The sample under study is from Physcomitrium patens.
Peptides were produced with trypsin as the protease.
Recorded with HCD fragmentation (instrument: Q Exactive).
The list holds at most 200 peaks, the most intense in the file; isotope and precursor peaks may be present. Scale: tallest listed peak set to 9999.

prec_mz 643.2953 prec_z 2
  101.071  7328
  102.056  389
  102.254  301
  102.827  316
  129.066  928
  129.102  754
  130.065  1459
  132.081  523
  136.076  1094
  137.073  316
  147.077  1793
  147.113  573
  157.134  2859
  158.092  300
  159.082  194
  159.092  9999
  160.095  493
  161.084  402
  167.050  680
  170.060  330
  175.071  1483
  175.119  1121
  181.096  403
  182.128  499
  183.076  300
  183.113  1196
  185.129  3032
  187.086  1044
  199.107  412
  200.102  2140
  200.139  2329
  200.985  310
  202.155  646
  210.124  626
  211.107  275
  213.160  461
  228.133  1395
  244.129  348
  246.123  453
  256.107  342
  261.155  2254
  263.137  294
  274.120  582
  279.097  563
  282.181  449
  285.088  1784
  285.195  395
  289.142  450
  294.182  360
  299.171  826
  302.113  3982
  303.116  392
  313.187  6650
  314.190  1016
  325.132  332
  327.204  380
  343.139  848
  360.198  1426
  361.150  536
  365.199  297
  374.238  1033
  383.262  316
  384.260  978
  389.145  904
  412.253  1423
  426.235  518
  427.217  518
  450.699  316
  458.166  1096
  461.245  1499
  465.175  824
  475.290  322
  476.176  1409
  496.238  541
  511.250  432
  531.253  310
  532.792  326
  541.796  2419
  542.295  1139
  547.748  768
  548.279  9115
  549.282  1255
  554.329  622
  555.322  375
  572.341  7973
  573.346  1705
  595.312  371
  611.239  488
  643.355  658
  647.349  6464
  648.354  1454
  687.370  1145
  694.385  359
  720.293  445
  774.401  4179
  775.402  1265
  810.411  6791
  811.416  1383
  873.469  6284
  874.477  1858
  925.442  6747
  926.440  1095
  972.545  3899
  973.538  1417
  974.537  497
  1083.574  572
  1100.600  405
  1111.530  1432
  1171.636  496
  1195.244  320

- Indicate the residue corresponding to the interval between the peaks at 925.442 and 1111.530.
  The observed gap, 186.088, agrees with the residue mass of tryptophan (W), 186.079.

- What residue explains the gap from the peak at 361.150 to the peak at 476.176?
  The step is 115.026; aspartate (D) has residue mass 115.027 and matches it.

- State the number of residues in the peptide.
  Residue count: 11.

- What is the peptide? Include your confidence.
  1) SSWDYVSTGQR [99%]

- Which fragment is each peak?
  101.071 -> imm(Q); 136.076 -> imm(Y); 147.077 -> a2; 158.092 -> y1-NH3; 159.092 -> imm(W); 160.095 -> imm(W) 13C; 175.071 -> b2; 175.119 -> y1; 343.139 -> b3-H2O; 360.198 -> y3; 361.150 -> b3; 389.145 -> internal-SWD; 458.166 -> b4-H2O; 461.245 -> y4; 465.175 -> internal-WDY; 476.176 -> b4; 531.253 -> y5-NH3; 547.748 -> y9-NH3 2+; 548.279 -> y5; 549.282 -> y5 13C; 647.349 -> y6; 648.354 -> y6 13C; 720.293 -> b6-H2O; 810.411 -> y7; 811.416 -> y7 13C; 925.442 -> y8; 926.440 -> y8 13C; 1111.530 -> y9

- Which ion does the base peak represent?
  Peak at m/z 159.092, assigned imm(W): the immonium ion of tryptophan.

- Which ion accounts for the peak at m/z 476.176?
  The ion observed at m/z 476.176 is b4. It represents the first 4 residues (SSWD), charge 1+.